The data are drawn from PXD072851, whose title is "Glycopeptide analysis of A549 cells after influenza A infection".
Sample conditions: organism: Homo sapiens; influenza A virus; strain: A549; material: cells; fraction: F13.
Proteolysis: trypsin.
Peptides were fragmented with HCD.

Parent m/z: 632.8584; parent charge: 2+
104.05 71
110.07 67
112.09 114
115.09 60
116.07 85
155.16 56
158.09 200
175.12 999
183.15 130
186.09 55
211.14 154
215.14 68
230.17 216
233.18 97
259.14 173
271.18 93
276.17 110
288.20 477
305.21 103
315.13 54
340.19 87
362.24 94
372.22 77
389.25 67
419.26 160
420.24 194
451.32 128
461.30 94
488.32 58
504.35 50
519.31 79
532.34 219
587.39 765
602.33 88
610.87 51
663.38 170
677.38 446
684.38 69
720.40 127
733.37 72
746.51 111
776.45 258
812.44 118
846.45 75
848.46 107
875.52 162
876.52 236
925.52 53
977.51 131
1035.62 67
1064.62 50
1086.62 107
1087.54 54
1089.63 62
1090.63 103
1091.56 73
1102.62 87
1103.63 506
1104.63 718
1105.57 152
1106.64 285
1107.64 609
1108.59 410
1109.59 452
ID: [TMTpro]-NLMGQELR
How sure: 90%
Competing matches: none
Chemical formula: C47[13C]7H94N14[15N]2O16S; Calculated mass: 1263.6930 Da; Error: +7.3 ppm; Matched intensity: 29%; Backbone bonds with an ion: 7 of 7; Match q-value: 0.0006; Stretches of unproven order: none
Assignments: 104.05: immonium M; 112.09: immonium R-17; 158.09: y1-17; 175.12: y1; 271.18: y2-17; 288.20: y2; 305.21: tag ion; 315.13: GQE internal; 419.26: b1; 504.35: a2; 532.34: b2; 602.33: y5; 663.38: b3; 720.40: b4; 733.37: y6; 846.45: y7; 848.46: b5; 977.51: b6
Apparently also in the isolation window: [TMTpro]-GVTDVVITR/2 at m/z 632.38, with 276.17: y2; 389.25: y3; 461.30: b2; 488.32: y4; 587.39: y5; 677.38: b4; 776.45: b5; 875.52: b6